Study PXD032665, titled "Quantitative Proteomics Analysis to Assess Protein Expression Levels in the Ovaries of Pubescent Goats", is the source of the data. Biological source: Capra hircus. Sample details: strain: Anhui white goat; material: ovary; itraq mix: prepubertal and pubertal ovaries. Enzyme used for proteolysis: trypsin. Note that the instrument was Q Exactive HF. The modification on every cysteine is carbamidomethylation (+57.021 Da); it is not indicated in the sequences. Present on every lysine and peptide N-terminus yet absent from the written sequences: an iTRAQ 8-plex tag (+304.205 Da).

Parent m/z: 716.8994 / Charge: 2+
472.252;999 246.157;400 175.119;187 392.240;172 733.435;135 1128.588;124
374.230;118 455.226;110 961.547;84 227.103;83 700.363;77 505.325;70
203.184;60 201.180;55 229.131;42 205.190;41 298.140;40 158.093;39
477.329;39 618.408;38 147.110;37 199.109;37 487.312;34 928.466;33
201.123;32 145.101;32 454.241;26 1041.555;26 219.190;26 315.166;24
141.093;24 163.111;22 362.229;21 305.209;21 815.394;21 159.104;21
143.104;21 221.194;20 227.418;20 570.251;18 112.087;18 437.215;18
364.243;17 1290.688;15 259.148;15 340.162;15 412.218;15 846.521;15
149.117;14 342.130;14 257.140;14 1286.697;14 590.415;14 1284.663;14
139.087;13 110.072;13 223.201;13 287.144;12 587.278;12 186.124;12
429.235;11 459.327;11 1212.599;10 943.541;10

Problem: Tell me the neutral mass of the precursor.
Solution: 1431.784 Da; that is (m/z − 1.00728) times 2.

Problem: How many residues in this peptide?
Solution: Residues: 10.

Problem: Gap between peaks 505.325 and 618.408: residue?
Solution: For a gap of 113.083, the match is leucine or isoleucine (L/I), with residue mass 113.084.

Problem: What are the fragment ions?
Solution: 112.087 is imm R-NH3 | 158.093 is y1-NH3+ | 175.119 is y1+ | 199.109 is PE-CO internal | 227.103 is PE internal | 229.131 is y2-NH3+ | 246.157 is y2+ | 298.140 is PEA internal | 342.130 is DPE internal | 364.243 is a1+ | 392.240 is b1+ | 454.241 is y4-H2O+ | 455.226 is y4-NH3+ | 472.252 is y4+ | 477.329 is a2+ | 487.312 is b2-H2O+ | 505.325 is b2+ | 570.251 is y5-NH3+ | 587.278 is y5+ | 590.415 is a3+ | 618.408 is b3+ | 700.363 is y6+ | 733.435 is b4+ | 815.394 is y7+ | 846.521 is b5+ | 928.466 is y8+ | 943.541 is b6-H2O+ | 961.547 is b6+ | 1041.555 is y9+

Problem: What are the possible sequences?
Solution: SILDIDPEAR
Reliability: almost certain, 99%

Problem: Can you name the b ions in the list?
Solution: b1, b2, b3, b4, b5 and b6.

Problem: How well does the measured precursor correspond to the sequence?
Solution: The m/z should be 716.9011 in theory, so the error is -2.3 ppm.